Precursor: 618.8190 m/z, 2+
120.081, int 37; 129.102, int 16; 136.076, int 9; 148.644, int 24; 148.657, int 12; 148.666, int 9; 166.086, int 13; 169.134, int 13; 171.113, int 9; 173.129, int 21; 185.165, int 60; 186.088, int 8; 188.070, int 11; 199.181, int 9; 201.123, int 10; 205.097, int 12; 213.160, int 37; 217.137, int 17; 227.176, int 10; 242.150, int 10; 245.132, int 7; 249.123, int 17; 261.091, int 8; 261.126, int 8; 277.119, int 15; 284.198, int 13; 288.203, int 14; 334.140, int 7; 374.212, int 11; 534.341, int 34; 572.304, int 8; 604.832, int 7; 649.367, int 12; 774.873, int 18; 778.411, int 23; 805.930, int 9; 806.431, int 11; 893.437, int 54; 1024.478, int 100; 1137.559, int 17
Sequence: VLMDEDVRIF, 0.99
Molecular formula: C55H89N13O17S; Monoisotopic mass: 1235.6220 Da; Mass error: +1.2 ppm; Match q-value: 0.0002; Protein: Neutrophil cytosol factor 4 (NCF4, Q15080); Taxon: Homo sapiens; Order not fixed by the main ion series: V7-I9
Identified fragments: y8 at 1024.478, a2 at 185.165, y7 at 893.437, b2 at 213.160, imm. F at 120.081, y4 at 534.341, y6 at 778.411, y9 at 1137.559, internal LM-CO at 217.137, y1 at 166.086, y5 at 649.367, internal LM at 245.132

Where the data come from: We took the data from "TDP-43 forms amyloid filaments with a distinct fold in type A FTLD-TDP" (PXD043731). The sample is from Homo sapiens. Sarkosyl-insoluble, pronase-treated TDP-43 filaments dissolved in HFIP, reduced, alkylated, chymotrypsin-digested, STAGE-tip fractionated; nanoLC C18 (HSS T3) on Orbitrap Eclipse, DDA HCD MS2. The proteins underwent chymotrypsin digestion. The fragmentation method was HCD, and the measurements were made on Orbitrap Eclipse.